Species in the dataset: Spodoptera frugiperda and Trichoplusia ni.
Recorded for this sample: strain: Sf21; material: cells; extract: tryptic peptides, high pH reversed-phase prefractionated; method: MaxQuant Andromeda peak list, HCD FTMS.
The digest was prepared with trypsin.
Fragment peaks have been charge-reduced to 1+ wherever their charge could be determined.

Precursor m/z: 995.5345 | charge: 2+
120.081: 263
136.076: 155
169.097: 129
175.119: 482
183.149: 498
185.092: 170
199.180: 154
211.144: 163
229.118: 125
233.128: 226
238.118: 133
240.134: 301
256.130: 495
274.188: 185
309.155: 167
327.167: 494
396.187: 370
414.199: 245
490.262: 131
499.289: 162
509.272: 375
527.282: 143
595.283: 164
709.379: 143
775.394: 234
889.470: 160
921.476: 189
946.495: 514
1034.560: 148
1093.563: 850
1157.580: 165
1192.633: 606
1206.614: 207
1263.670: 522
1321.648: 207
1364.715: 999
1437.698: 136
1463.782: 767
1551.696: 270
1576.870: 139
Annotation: 175.12 = y1 +R, 274.19 = y2 +V, 490.26 = y4 +SE, 889.47 = y8, 946.50 = y9 +G, 1093.56 = y10 +F, 1192.63 = y11 +V, 1263.67 = y12 +A, 1364.72 = y13 +T, 1463.78 = y14 +V, 1576.87 = y15 +I, 185.09 = b2 +SP, 256.13 = b3 +A, 327.17 = b4 +A, 414.20 = b5 +S, 527.28 = b6 +I, 238.12 = b3-H2O, 309.16 = b4-H2O, 396.19 = b5-H2O, 509.27 = b6-H2O, 499.29 = a6, 169.10 = int PA, 229.12 = int EV, 240.13 = int PAA, 120.08 = imm. F
Hits:
1. SPAASIVTAVFGGTLQSEVR: very strong
Mods: none
Calculated monoisotopic mass: 1989.0531 Da
Precursor error: +0.7 ppm
Cleavages seen: 14 of 19
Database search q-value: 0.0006
Observed mass: 1989.054 Da
Order not shown by the fragments: S1-P2, G13-Q16, S17-E18